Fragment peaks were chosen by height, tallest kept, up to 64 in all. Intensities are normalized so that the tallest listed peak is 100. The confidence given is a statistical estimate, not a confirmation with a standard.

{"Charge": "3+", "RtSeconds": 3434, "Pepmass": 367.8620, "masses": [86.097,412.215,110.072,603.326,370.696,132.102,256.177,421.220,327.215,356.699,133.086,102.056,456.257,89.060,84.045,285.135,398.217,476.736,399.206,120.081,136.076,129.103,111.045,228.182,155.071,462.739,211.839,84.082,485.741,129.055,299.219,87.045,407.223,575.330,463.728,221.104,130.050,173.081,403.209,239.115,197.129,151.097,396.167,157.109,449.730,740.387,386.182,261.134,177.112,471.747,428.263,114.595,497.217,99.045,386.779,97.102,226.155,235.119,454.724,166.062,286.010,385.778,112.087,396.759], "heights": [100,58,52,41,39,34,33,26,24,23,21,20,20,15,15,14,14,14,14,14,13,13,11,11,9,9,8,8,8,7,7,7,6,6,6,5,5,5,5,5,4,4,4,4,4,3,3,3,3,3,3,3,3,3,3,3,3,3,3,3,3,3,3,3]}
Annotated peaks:
  132.102 y1+ +L
  256.177 b2+ +RV
  327.215 b3+ +A
  456.257 b4+ +E
  603.326 b5+ +F
  740.387 b6+ +H
  370.696 b6++
  421.220 b7++ +T
  485.741 b8++ +E
  412.215 b7-H2O++
  476.736 b8-H2O++
  228.182 a2+
  299.219 a3+
  428.263 a4+
  575.330 a5+
  221.104 internal HT-H2O
  239.115 internal HT
  285.135 internal FH
  386.182 internal FHT
  84.045 immonium E-H2O
  86.097 immonium L/I
  102.056 immonium E
  110.072 immonium H
  112.087 immonium R-NH3
  120.081 immonium F
Top hit: RVAEFHTEL
Certainty: 99%
Monoisotopic mass: 1100.5615 Da | Mass error: +2.5 ppm | Explained intensity: 68% | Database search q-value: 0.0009 | From protein: 26S proteasome non-ATPase regulatory subunit 8 (PSMD8, P48556) | Species: Homo sapiens | Precursor neutral mass: 1100.564 Da

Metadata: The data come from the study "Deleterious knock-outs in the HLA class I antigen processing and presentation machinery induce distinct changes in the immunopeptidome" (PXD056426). Sample origin: Homo sapiens. The peptides were measured without protease digestion. Fragmentation: HCD; instrument: Q Exactive HF.